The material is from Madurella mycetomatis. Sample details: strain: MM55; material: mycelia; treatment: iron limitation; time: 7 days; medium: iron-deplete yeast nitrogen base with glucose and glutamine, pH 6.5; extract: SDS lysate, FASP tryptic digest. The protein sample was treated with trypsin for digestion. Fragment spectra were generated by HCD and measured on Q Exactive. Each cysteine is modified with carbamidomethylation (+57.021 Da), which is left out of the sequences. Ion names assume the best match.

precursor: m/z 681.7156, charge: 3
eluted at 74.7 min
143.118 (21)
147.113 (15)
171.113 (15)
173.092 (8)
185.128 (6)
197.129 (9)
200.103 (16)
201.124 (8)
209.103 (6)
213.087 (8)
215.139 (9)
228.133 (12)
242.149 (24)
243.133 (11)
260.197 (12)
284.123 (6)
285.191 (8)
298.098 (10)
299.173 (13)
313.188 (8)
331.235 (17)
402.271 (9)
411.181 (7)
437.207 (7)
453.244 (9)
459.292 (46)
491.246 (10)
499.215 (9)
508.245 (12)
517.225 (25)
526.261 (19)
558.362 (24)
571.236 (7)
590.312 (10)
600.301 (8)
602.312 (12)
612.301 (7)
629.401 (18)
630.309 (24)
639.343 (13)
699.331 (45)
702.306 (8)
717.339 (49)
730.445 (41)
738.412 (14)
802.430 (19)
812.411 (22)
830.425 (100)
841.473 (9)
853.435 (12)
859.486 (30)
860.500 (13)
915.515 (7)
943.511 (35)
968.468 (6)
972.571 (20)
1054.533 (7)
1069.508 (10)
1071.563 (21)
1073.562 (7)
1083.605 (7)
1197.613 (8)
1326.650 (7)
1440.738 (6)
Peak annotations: y1 147.113; y2 260.197; y3 331.235; y4 402.271; y5 459.292; y6 558.362; y7 629.401; y8 730.445; y9 859.486; y10 972.571; b5 517.225; b6 630.309; b7 717.339; b8 830.425; b9 943.511; b10 1071.563; y9-H2O 841.473; y11-NH3 1083.605; b5-H2O 499.215; b6-H2O 612.301; b7-H2O 699.331; b8-H2O 812.411; b10-NH3 1054.533; a6 602.312; a8 802.430; a9 915.515; internal AV-CO 143.118; internal AV 171.113; internal TA 173.092; internal AI 185.128; internal GAA 200.103; internal IS 201.124; internal LE-CO 215.139; internal AVG 228.133; internal LQ 242.149; internal LE 243.133; internal AVGA 299.173; internal GAAI 313.188
Leading candidate: KGESDISILQLETAVGAAIK (confidence 0.99)
Formula: C89H155N23O31 | Monoisotopic mass: 2042.1259 Da | Precursor mass error: -0.5 ppm | Organism: Madurella mycetomatis | Neutral mass: 2042.125 Da | Residues the ladder does not order: K1-D5